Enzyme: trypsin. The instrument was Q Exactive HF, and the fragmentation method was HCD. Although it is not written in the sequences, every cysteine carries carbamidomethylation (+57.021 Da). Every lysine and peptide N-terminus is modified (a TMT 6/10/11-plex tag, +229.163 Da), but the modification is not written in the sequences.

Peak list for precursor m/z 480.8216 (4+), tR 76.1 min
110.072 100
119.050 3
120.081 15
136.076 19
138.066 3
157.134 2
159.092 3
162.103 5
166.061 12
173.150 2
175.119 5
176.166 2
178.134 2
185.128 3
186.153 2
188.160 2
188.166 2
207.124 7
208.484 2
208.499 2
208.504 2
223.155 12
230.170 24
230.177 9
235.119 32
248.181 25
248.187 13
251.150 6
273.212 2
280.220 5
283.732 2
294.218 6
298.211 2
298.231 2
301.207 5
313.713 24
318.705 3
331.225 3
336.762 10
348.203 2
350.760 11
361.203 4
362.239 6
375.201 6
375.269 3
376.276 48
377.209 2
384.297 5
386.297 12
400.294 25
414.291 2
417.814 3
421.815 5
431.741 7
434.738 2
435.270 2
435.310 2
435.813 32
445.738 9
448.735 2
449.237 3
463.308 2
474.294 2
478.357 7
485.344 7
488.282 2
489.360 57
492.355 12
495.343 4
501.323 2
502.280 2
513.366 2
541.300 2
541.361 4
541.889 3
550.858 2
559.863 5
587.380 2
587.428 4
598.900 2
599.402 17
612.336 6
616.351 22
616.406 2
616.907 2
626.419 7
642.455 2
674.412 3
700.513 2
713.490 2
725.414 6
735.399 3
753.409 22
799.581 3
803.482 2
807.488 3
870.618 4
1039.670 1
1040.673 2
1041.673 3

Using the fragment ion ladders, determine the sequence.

The precursor at m/z 480.8216 with charge 4+ has a neutral mass of 1919.257 Da.

From the C-terminus, the y series, with water plus one proton (19.018) as its origin:
y1 376.276: +357.258 = K(+229.16)
y2 489.360: +113.084 = L/I
y3 626.419: +137.059 = H
Beyond the last y ion, up to the whole peptide (MH+): 1293.85 = an unresolved gap

For the b series, read from the N-terminus and start from a proton (1.007):
b1 587.428: +586.421 = K(+229.16) with the terminal +229.16
b2 700.513: +113.085 = L/I
b3 799.581: +99.068 = V
b4 870.618: +71.037 = A

Given the precursor mass, the b ion at 870.618 and the y ion at 626.419 break bonds that are 424.23 apart: an unresolved gap

Sequence with mass gaps: KLVA[424.23]HLK. L stands for leucine or isoleucine, which have the same mass.

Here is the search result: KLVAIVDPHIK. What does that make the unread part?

- IVDP: calculated 424.232, observed 424.23
The whole peptide comes to 1919.254 Da, against 1919.257 measured.

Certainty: 99%
Ions assigned:
376.276	y1
489.360	y2
626.419	y3
313.713	y3++
362.239	y4++
587.428	b1
294.218	b1++
700.513	b2
350.760	b2++
799.581	b3
400.294	b3++
870.618	b4
435.813	b4++
492.355	b5++
541.889	b6++
599.402	b7++
157.134	internal AI-CO
185.128	internal AI
207.124	internal PH-CO
223.155	internal HI-CO
235.119	internal PH
251.150	internal HI
348.203	internal PHI
110.072	imm H
230.170	whole tag